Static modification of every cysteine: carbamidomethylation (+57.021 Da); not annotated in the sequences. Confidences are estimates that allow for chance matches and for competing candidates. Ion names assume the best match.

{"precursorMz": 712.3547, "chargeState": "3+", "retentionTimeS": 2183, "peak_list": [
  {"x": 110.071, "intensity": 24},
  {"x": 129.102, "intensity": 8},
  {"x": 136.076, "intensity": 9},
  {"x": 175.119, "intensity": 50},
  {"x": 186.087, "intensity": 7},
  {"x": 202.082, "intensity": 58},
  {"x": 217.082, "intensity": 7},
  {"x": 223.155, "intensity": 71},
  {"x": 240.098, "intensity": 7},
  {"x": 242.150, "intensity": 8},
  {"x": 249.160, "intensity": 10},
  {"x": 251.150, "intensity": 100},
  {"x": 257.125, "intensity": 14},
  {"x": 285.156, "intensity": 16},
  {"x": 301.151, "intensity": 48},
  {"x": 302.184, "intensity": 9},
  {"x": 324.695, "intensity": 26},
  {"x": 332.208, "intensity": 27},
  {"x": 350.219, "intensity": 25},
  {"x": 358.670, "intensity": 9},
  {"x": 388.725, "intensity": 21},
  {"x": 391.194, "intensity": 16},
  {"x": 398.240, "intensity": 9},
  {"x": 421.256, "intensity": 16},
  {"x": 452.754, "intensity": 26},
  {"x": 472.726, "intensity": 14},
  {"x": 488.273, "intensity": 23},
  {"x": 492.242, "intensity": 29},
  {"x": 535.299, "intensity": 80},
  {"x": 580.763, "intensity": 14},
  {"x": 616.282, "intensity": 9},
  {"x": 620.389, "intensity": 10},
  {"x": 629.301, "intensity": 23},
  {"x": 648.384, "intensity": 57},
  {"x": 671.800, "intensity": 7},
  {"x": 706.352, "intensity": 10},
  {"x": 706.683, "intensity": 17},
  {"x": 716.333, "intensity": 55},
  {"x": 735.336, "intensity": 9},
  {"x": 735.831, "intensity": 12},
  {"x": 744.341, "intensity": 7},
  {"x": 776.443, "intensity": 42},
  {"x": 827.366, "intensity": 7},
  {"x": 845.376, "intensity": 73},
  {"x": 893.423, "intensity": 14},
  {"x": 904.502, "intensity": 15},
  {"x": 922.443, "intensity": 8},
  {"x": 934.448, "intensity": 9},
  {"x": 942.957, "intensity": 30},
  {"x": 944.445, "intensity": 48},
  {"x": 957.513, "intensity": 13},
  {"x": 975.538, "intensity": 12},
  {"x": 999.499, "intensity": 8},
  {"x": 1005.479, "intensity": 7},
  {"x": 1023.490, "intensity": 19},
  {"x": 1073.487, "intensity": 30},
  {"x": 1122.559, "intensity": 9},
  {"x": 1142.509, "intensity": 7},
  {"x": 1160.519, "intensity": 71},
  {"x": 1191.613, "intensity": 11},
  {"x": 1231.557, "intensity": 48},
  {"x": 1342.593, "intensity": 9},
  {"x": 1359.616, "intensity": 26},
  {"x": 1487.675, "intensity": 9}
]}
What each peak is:
m/z 175.119: y1
m/z 391.194: y3
m/z 492.242: y4
m/z 629.301: y5
m/z 716.333: y6
m/z 358.670: y6²⁺
m/z 845.376: y7
m/z 944.445: y8
m/z 472.726: y8²⁺
m/z 1073.487: y9
m/z 1160.519: y10
m/z 580.763: y10²⁺
m/z 1231.557: y11
m/z 616.282: y11²⁺
m/z 1359.616: y12
m/z 1487.675: y13
m/z 744.341: y13²⁺
m/z 893.423: y16²⁺
m/z 942.957: y17²⁺
m/z 999.499: y18²⁺
m/z 251.150: b2
m/z 350.219: b3
m/z 421.256: b4
m/z 535.299: b5
m/z 648.384: b6
m/z 324.695: b6²⁺
m/z 776.443: b7
m/z 388.725: b7²⁺
m/z 904.502: b8
m/z 452.754: b8²⁺
m/z 975.538: b9
m/z 488.273: b9²⁺
m/z 1191.613: b11
m/z 827.366: y7-H2O
m/z 1142.509: y10-H2O
m/z 1342.593: y12-NH3
m/z 671.800: y12-NH3²⁺
m/z 735.336: y13-H2O²⁺
m/z 735.831: y13-NH3²⁺
m/z 934.448: y17-NH3²⁺
m/z 332.208: b3-H2O
m/z 223.155: a2
m/z 620.389: a6
m/z 706.352: precursor-H2O³⁺
m/z 706.683: precursor-NH3³⁺
m/z 186.087: AN internal
m/z 217.082: SE internal
m/z 242.150: IQ internal
m/z 257.125: QQ internal
m/z 285.156: VAN internal
m/z 398.240: LVAN internal
m/z 110.071: imm(H)
Call: HLVANIQQASEVESHTSER (0.99)
Chemical formula: C88H143N29O33 | Theoretical neutral mass: 2134.0403 Da | Share of listed intensity explained: 87% | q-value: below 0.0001 | Source protein: Methyl-accepting chemotaxis protein (SMUL_1608, A0AA86ANW8) | Organism: Sulfurospirillum multivorans | Order not fixed by the main ion series: S17-E18

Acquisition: Species in the dataset: Sulfurospirillum multivorans and Sulfurospirillum cavolei NBRC 109482. Sample details: material: cells; extract: crude extract, short SDS gel cleanup. Proteins were digested with trypsin. Precursors were fragmented using HCD; instrument: Orbitrap Fusion.